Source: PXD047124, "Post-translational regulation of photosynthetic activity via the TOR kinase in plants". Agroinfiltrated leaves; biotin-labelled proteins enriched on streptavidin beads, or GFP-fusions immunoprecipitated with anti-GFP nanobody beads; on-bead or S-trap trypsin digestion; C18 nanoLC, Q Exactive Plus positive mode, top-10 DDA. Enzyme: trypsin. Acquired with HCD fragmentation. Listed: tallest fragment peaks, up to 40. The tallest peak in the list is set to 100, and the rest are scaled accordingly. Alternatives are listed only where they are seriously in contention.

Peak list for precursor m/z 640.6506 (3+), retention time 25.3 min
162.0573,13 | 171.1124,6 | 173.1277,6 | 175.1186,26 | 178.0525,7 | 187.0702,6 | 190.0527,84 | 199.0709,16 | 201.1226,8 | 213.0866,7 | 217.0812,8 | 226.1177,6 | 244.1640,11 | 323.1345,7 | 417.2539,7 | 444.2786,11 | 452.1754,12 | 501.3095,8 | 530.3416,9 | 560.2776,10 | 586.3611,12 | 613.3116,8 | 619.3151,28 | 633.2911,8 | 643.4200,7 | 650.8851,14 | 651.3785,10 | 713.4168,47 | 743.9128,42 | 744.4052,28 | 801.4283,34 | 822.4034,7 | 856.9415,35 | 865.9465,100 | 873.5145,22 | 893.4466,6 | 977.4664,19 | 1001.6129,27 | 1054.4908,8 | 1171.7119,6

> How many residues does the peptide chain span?
It has 16 residues.

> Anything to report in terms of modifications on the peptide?
Yes, report acetylation on the N-terminus and oxidation on M1.

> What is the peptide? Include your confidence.
  (ac)-M(ox)EDEEGGIKETLLNKR - near certain

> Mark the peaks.
162.0573 -> a1, 171.1124 -> int GI, 175.1186 -> y1, 187.0702 -> int EG, 190.0527 -> b1, 417.2539 -> y3, 501.3095 -> y8++, 530.3416 -> y4, 586.3611 -> y10++, 619.3151 -> parent-CH4SO+++, 643.4200 -> y5, 743.9128 -> y13++, 801.4283 -> y14++, 856.9415 -> y15-H2O++, 865.9465 -> y15++, 873.5145 -> y7, 1001.6129 -> y8, 1171.7119 -> y10

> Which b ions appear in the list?
b1.

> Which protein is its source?
Protein ZINC INDUCED FACILITATOR-LIKE 1 isoform X1 (LOC107761689, A0A1S3X612, Nicotiana tabacum), residues 1 to 16.

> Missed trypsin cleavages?
2; cleavage was missed after K9 and K15.